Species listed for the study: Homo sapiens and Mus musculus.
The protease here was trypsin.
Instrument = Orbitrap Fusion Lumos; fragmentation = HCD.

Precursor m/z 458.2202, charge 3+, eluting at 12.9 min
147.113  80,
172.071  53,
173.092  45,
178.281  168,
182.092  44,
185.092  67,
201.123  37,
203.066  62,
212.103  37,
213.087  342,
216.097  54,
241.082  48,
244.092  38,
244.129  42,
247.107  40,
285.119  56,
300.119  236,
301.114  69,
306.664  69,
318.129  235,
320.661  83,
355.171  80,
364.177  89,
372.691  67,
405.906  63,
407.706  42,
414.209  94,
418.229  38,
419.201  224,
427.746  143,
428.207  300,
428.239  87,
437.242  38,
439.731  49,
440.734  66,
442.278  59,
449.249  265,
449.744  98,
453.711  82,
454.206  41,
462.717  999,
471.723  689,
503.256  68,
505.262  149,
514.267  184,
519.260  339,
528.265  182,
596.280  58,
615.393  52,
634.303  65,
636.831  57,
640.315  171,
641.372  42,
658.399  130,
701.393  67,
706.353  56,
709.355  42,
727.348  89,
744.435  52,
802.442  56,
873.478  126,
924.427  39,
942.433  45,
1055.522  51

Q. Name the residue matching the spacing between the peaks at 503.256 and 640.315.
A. Gap: 137.059 | Match: histidine (H) | Residue mass: 137.059

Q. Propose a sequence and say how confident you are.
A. TRSGTHSQSLPDS
Match probability: 99%

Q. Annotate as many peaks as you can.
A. PD-CO internal (185.09) | SL internal (201.12) | y2-H2O (203.07) | PD internal (213.09) | SQ internal (216.10) | y3-H2O (300.12) | y3 (318.13) | b6++ (320.66) | b7-H2O++ (355.17) | b7++ (364.18) | b8-H2O++ (419.20) | b8++ (428.21) | THSQ internal (454.21) | b9-H2O++ (462.72) | b9++ (471.72) | b5 (503.26) | b10-H2O++ (519.26) | b10++ (528.27) | b12++ (634.30) | b6 (640.32) | b7 (727.35) | b9-H2O (924.43) | b9 (942.43) | b10 (1055.52)

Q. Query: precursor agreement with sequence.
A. +0.7 ppm, based on a calculated m/z of 458.2199.

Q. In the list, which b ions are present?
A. b5, b6, b7, b8, b9, b10 and b12.